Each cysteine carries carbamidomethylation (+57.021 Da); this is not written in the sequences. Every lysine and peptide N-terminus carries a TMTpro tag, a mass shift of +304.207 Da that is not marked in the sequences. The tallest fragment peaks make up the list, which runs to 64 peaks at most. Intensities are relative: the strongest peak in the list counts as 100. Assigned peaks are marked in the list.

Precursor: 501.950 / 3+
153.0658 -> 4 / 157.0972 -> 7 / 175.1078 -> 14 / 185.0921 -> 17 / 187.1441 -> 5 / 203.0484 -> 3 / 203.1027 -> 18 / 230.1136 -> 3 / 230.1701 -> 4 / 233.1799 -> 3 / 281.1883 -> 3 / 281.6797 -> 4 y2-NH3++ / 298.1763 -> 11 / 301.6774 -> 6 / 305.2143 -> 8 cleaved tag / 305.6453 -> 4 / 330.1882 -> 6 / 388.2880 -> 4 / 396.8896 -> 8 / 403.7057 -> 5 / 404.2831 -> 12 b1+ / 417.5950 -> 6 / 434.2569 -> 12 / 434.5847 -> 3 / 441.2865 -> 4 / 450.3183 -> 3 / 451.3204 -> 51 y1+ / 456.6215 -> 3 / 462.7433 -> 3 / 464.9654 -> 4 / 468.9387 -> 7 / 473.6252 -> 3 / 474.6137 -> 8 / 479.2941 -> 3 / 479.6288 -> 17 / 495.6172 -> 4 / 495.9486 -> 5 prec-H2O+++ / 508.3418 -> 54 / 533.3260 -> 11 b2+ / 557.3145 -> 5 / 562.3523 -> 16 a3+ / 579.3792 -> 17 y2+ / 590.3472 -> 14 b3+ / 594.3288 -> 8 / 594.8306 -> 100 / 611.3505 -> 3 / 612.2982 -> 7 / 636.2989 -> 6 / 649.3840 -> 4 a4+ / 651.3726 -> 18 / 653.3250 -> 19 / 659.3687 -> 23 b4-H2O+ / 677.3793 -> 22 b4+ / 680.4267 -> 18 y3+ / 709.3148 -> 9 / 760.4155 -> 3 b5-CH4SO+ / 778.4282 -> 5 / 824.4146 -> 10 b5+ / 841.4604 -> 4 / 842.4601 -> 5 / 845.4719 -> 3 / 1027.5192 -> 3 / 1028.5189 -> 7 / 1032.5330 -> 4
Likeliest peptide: VEGSM[+15.9949]TQK (confidence 99%)
Calculated monoisotopic mass: 1502.8260 Da; Share of listed intensity explained: 32%; Cleavages seen: 7 of 7; From protein: Exocyst complex component 2 (Exoc2, Q9D4H1); Residues: 234-241; Protein's organism: Mus musculus; Measured neutral mass: 1502.828 Da

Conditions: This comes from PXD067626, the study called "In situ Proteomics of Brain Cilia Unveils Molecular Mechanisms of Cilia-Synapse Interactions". In terms of species, the sample is from Mus musculus. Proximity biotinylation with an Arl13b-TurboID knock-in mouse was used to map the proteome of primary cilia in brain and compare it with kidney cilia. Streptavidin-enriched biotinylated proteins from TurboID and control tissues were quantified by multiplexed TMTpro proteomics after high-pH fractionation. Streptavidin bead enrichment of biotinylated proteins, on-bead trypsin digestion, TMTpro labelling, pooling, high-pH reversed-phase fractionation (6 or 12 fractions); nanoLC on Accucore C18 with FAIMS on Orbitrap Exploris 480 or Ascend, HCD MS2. Sample details: extract: streptavidin-enriched biotinylated proteins; fraction: fraction 5. Proteins were proteolysed with trypsin. These are HCD spectra.